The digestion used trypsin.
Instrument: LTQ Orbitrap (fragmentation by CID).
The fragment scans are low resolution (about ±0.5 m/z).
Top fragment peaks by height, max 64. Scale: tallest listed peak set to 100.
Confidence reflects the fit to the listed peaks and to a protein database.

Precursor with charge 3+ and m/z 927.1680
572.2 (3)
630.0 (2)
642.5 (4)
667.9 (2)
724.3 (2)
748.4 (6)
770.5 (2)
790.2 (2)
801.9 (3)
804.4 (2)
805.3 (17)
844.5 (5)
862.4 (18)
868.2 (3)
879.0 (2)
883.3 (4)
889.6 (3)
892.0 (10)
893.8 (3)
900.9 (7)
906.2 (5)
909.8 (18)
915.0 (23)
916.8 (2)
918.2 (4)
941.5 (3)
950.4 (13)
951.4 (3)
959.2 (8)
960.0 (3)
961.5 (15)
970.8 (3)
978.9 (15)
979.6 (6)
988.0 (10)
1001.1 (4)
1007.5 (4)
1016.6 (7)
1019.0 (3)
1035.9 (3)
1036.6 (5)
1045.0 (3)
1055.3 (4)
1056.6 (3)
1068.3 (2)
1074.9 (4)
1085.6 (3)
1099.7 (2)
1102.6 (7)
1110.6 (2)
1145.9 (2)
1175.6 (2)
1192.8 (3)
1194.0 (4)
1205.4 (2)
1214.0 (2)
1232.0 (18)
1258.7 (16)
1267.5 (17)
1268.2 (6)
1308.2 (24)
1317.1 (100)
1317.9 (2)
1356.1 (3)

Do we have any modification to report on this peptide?
No modifications to list.

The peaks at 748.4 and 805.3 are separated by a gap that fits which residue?
The spacing comes out at 56.9. That corresponds to glycine (G), residue mass 57.0.

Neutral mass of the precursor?
Multiplying (m/z − 1.00728) by 3 gives a neutral mass of 2778.482 Da.

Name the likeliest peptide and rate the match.
GTLEIGKFLGTLSDATTIVGGGDSTAAVK, 99%

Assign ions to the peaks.
y8 748.4
y9 805.3
y10 862.4
b18++ 909.8
y11 961.5
b20++ 988.0
y12-H2O 1056.6
b23++ 1102.6
y13 1175.6
b26++ 1232.0
b27-H2O++ or y14-H2O 1258.7
b27++ 1267.5
b28-H2O++ 1308.2
b28++ 1317.1

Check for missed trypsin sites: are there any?
It contains 1, located after K7.

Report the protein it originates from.
Phosphoglycerate kinase (pgk, Q88YH5), residues 336 to 364.

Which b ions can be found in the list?
b18, b20, b23, b26, b27 and b28.

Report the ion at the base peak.
The signal at m/z 1317.1 corresponds to b28++, namely the first 28 residues (GTLEIGKFLGTLSDATTIVGGGDSTAAV), charge 2+.